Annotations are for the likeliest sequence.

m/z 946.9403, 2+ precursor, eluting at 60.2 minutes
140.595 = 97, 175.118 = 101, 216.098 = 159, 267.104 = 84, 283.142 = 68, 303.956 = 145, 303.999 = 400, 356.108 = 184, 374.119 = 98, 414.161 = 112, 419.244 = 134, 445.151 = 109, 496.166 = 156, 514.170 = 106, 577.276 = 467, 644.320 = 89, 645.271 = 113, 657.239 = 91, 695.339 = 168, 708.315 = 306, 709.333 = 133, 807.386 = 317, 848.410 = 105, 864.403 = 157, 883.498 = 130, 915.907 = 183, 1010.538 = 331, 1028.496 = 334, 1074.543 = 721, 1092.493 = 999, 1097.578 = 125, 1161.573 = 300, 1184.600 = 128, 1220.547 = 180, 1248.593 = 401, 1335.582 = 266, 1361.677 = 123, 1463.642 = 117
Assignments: 175.118 -> y1; 577.276 -> y5; 708.315 -> y6; 807.386 -> y7; 1074.543 -> y10; 1161.573 -> y11; 1361.677 -> y13; 374.119 -> b3; 445.151 -> b4; 645.271 -> b6; 644.320 -> y6-CH4SO; 1010.538 -> y10-CH4SO; 1097.578 -> y11-CH4SO; 1184.600 -> y12-CH4SO; 356.108 -> b3-H2O
Sequence: EEDASLSSPAVVMPTM(ox)GR - 98%
Modified residues: oxidation on M16
Calculated mass: 1891.8656 Da
Precursor error: +0.3 ppm
Bond coverage: 10 of 17
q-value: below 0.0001
Taxon: Bos taurus
Residues the ladder does not order: E1-D3, P9-V11, P14-G17
Probably mixed in: NTSEQDQPM(ox)GGWEMIR, charge 2, m/z 947.91; its peaks: 216.098 -> b2; 419.244 -> y3; 848.410 -> y7; 1092.493 -> y9; 1220.547 -> y10; 1335.582 -> y11; 1463.642 -> y12

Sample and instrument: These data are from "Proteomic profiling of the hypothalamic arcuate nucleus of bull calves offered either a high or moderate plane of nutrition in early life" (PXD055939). Sample organism: Bos taurus. Sample details: material: hypothalamic arcuate nucleus. Peptides were produced with trypsin as the protease. These are HCD spectra acquired on Q Exactive HF.